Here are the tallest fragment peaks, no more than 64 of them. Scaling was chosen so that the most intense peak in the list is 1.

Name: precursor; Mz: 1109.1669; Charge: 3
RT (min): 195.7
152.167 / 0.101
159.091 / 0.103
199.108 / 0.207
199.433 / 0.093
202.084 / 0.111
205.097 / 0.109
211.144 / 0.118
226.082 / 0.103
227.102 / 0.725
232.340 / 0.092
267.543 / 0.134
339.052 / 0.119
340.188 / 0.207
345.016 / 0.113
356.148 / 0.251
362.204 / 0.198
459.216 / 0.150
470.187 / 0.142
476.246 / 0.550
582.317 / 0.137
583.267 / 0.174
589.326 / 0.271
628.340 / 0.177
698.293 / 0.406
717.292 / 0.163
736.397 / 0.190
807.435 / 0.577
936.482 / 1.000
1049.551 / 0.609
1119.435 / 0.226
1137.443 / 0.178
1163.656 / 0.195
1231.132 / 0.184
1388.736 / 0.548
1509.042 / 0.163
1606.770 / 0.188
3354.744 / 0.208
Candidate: FTDADNTWEPEENLDC(+57.02)PELIEAFLNSQK, 0.90
Chemical formula: C145H213N35O53S
Calculated monoisotopic mass: 3324.4769 Da
Mass error: +0.6 ppm
Bond coverage: 8 of 27
From protein: Chromobox protein homolog 3 (CBX3, Q13185)
Position in protein: 54-81
Residues whose order the peaks leave open: F1-C16, P17-L19, S26-K28
Fragment matches:
362.204 y3
476.246 y4
589.326 y5
736.397 y6
807.435 y7
936.482 y8
1049.551 y9
1388.736 y12
459.216 y4-17
199.108 internal EP-28
202.084 internal NS
227.102 internal EP
340.188 internal PEL
470.187 internal PEEN
582.317 internal PELIE
583.267 internal PEENL
698.293 internal PEENLD
159.091 imm. W

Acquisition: Source organism: Homo sapiens. Sample details: strain: HEK-293; material: cells; method: Q Exactive shotgun LC-MS/MS. Ion dissociation was performed by HCD.